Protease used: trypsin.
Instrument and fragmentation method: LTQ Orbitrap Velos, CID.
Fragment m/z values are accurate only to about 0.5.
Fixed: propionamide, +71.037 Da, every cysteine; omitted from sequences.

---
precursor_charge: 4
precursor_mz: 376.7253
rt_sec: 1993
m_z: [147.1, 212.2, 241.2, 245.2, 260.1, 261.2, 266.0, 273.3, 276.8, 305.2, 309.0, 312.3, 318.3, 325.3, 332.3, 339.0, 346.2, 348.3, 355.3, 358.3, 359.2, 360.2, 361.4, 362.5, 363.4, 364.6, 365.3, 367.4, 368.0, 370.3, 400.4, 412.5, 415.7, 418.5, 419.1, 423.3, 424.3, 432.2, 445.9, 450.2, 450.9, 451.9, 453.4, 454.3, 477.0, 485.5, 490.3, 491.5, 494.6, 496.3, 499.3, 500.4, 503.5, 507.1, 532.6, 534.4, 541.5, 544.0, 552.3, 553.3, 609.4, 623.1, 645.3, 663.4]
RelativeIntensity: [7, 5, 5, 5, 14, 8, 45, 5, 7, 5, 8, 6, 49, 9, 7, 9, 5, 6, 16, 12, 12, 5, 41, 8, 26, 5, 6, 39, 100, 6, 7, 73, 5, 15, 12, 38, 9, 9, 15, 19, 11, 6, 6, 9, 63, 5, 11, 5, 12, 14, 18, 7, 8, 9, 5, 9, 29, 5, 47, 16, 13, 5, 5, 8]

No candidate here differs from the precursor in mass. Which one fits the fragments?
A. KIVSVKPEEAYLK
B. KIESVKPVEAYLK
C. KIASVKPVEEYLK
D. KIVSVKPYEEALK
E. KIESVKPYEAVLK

C

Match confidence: near certain, 99%
Fragment assignments: 147.1 is y_1, 260.1 is y_2, 318.3 is b_9³⁺, 361.4 is b_10³⁺, 400.4 is b_4, 412.5 is b_8²⁺, 423.3 is y_3, 424.3 is y_3+i, 477.0 is b_9²⁺, 499.3 is b_5, 500.4 is b_5+i, 503.5 is y_8²⁺, 534.4 is y_4-H2O, 541.5 is b_10²⁺, 552.3 is y_4, 553.3 is y_4+i, 663.4 is y_5-H2O